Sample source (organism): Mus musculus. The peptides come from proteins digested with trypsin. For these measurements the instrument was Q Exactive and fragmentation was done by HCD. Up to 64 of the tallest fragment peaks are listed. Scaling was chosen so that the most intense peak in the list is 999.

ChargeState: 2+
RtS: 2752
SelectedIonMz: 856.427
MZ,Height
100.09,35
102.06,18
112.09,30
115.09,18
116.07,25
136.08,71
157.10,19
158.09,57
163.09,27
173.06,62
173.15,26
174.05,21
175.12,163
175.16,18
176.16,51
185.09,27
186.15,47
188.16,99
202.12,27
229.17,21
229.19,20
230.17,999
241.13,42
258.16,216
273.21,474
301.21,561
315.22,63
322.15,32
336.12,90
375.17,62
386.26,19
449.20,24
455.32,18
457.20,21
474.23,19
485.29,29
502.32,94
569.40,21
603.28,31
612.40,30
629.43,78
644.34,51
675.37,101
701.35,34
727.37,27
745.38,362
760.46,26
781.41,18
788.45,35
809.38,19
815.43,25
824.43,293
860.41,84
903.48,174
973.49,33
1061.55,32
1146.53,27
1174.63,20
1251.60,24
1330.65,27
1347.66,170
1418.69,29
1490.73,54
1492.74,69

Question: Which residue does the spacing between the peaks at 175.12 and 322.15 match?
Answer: Subtraction gives 147.03, which matches the residue mass of methionine (M) with oxidation (147.04).

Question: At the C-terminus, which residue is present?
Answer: Arginine [R].

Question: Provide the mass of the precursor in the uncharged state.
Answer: 1710.839 Da [(m/z − 1.00728) × 2].

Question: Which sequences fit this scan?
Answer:
1) (+229.16)-APSW(+3.99)IDTGLSEM(+15.99)R (0.90)

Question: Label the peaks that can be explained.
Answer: 102.06 = immonium E; 112.09 = immonium R-NH3; 158.09 = y1-NH3; 175.12 = y1; 230.17 = tag ion; 258.16 = y2-CH4SO; 273.21 = a1; 301.21 = b1; 322.15 = y2; 375.17 = int PSW(+3.99); 474.23 = y4-CH4SO; 485.29 = b3; 603.28 = int PSW(+3.99)ID; 644.34 = y6-CH4SO; 675.37 = b4; 745.38 = y7-CH4SO; 760.46 = a5; 788.45 = b5; 809.38 = y7; 824.43 = parent-CH4SO++; 860.41 = y8-CH4SO; 903.48 = b6; 973.49 = y9-CH4SO; 1061.55 = b8; 1174.63 = b9; 1347.66 = y12-CH4SO

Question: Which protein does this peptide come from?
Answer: Alpha-crystallin B chain (Cryab, P23927), residues 57 to 69.